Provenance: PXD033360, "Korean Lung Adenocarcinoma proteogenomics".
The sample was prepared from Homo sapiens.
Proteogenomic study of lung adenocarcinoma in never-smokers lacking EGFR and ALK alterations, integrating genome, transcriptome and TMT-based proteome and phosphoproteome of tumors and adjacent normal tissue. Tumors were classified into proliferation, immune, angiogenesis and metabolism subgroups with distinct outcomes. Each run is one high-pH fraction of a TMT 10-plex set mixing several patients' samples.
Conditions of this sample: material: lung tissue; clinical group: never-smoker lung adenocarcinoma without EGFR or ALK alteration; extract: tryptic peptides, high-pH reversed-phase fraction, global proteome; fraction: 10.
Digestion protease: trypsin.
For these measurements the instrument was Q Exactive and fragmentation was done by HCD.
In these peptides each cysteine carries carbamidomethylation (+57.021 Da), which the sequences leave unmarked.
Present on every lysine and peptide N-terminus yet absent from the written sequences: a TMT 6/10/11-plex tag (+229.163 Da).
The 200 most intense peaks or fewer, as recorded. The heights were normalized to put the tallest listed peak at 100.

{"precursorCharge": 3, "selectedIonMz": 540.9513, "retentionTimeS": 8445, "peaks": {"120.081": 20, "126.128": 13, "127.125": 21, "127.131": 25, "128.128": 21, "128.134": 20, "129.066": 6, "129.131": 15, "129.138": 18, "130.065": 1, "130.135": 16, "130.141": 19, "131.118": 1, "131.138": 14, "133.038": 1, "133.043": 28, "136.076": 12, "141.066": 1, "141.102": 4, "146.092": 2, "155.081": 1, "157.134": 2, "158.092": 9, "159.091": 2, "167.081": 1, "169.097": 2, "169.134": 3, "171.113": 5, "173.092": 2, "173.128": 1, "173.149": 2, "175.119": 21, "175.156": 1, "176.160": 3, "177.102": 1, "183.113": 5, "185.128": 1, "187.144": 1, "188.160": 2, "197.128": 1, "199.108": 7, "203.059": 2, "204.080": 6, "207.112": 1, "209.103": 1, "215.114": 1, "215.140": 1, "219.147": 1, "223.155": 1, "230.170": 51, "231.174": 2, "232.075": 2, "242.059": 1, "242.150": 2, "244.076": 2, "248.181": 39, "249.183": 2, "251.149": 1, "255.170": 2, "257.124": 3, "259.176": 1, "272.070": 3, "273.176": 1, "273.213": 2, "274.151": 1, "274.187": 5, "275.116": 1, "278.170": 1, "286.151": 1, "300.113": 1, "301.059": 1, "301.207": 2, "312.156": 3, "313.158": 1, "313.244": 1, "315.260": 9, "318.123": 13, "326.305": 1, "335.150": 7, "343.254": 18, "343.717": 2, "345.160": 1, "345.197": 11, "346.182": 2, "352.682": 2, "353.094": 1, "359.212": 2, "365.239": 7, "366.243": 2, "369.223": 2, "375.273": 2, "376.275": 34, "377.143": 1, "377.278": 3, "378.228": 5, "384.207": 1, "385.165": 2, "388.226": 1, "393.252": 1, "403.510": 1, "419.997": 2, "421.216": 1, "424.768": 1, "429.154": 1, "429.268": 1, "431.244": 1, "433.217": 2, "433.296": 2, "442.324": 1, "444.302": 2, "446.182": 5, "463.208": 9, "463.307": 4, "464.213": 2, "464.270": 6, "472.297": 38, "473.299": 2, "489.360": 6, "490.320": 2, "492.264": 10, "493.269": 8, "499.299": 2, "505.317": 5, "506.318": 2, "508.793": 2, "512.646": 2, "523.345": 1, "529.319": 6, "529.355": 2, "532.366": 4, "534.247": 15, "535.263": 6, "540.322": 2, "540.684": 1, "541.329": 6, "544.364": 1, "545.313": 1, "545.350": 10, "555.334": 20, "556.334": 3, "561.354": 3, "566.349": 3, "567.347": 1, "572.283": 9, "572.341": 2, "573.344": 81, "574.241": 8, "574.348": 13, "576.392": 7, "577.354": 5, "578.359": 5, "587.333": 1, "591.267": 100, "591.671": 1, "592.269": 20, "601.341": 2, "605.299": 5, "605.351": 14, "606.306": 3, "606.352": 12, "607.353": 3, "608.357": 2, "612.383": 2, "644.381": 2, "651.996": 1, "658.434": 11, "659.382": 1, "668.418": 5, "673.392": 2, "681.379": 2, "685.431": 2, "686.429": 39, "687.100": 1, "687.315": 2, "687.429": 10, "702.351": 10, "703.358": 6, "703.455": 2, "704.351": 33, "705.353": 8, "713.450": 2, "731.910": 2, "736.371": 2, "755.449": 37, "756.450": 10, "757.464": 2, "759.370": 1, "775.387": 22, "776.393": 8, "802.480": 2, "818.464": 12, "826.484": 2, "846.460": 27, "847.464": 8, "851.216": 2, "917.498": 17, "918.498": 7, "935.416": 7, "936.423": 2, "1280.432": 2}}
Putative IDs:
1. IETLCALGAQCR (very strong, 99%)
Elemental formula: C64[13C]4H118N19[15N]O21S2
Backbone bonds with an ion: 11 of 11
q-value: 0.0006
Protein's organism: Homo sapiens
Observed mass: 1619.832 Da
Termini: one end was not made by the enzyme
Stretches of unproven order: none
Peaks accounted for: 126.128 = tag reporter, 127.125 = tag reporter, 127.131 = tag reporter, 128.128 = tag reporter, 128.134 = tag reporter, 129.066 = GA internal, 129.131 = tag reporter, 129.138 = tag reporter, 130.135 = tag reporter, 130.141 = tag reporter, 131.138 = tag reporter, 133.043 = immonium C(cam), 157.134 = AL-CO internal, 158.092 = y1-NH3, 171.113 = LG internal, 175.119 = y1, 185.128 = AL internal, 187.144 = TL-CO internal, 197.128 = TL-H2O internal, 204.080 = CA-CO internal, 215.140 = TL internal, 230.170 = intact tag, 231.174 = intact tag isotope, 232.075 = CA internal, 242.150 = ALG internal, 257.124 = GAQ internal, 315.260 = a1, 318.123 = y2-NH3, 335.150 = y2, 343.254 = b1, 345.160 = LCA internal, 352.682 = y6²⁺, 444.302 = a2, 446.182 = y3-NH3, 463.208 = y3, 464.213 = y3 isotope, 472.297 = b2, 473.299 = b2 isotope, 534.247 = y4, 545.350 = a3, 555.334 = b3-H2O, 556.334 = b3-H2O isotope, 573.344 = b3, 574.241 = y5-NH3, 574.348 = b3 isotope, 591.267 = y5, 592.269 = y5 isotope, 658.434 = a4, 668.418 = b4-H2O, 686.429 = b4, 687.429 = b4 isotope, 704.351 = y6, 705.353 = y6 isotope, 775.387 = y7, 776.393 = y7 isotope, 818.464 = a5, 846.460 = b5, 847.464 = b5 isotope, 917.498 = b6, 918.498 = b6 isotope, 935.416 = y8, 936.423 = y8 isotope